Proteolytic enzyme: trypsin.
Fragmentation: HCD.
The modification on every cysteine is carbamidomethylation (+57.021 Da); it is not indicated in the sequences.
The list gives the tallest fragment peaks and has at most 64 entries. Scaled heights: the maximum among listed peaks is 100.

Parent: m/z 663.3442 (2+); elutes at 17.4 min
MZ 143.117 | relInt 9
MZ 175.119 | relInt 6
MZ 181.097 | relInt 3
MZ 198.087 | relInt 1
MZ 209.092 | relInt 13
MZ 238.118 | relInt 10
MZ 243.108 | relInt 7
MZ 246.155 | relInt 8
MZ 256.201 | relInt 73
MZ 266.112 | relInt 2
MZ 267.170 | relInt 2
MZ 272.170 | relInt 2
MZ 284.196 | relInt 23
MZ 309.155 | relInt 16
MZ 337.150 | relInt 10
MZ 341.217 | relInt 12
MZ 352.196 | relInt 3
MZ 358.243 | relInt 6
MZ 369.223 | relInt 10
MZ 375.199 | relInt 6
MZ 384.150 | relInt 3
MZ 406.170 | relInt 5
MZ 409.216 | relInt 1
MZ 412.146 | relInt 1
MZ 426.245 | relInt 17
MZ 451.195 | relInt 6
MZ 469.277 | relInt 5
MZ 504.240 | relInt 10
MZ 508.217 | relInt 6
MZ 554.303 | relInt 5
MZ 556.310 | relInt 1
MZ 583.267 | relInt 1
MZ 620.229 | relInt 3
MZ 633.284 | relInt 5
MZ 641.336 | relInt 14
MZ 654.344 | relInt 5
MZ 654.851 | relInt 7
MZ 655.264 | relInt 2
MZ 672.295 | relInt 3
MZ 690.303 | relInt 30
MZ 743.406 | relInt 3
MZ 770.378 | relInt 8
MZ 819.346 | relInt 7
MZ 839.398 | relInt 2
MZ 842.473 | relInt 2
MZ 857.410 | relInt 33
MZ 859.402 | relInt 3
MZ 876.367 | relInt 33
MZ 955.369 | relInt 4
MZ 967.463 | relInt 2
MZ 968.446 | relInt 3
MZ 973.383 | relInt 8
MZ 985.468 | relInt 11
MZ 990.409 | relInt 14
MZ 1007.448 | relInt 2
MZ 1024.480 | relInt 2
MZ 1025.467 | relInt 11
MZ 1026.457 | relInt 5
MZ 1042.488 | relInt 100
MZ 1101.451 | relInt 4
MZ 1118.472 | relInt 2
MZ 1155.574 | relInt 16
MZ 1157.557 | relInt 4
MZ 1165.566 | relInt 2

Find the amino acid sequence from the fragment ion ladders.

Converting the precursor at m/z 663.3442 (2+) to neutral mass gives 1324.674 Da.

y-ion series, C-terminus onward, starting at 19.018 (water plus a proton):
y1 175.119: +156.101 = R
y2 272.170: +97.051 = P
y3 369.223: +97.053 = P
y4 426.245: +57.022 = G
y5 554.303: +128.058 = Q
y6 641.336: +87.033 = S
y7 770.378: +129.042 = E
y8 857.410: +87.032 = S
y9 985.468: +128.058 = Q
y10 1042.488: +57.020 = G
y11 1155.574: +113.086 = L/I
Subtract the last y ion from the whole peptide (MH+): 170.11 = a gap, perhaps A + V, or G + L/I

b series, read from the N-terminus, starting from a proton (1.007):
b? 284.196: +283.189 = a gap, left open
b? 341.217: +57.021 = G
b? 469.277: +128.060 = Q
b? 556.310: +87.033 = S

Combined: <170.11>LGQSESQGPPR. These steps give only the mass of each gap. L stands for leucine or isoleucine, which have the same mass.

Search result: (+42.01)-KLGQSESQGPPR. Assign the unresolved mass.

170.11 = (+42.01)-K (calculated 170.106)
Peptide mass: 1324.674 Da (calculated).

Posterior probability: 98%
What each peak is: 1042.49 y10 | 256.20 a2 | 857.41 y8 | 284.20 b2 | 426.25 y4 | 1155.57 y11 | 641.34 y6 | 341.22 b3 | 985.47 y9 | 1025.47 y10-NH3 | 369.22 y3 | 143.12 a1 | 770.38 y7 | 654.85 parent-H2O(2+)+i | 175.12 y1 | 654.34 parent-H2O(2+) | 554.30 y5 | 469.28 b4 | 968.45 y9-NH3 | 352.20 y3-NH3 | 1024.48 y10-H2O | 272.17 y2 | 967.46 y9-H2O | 267.17 b2-NH3 | 839.40 y8-H2O | 556.31 b5 | 409.22 y4-NH3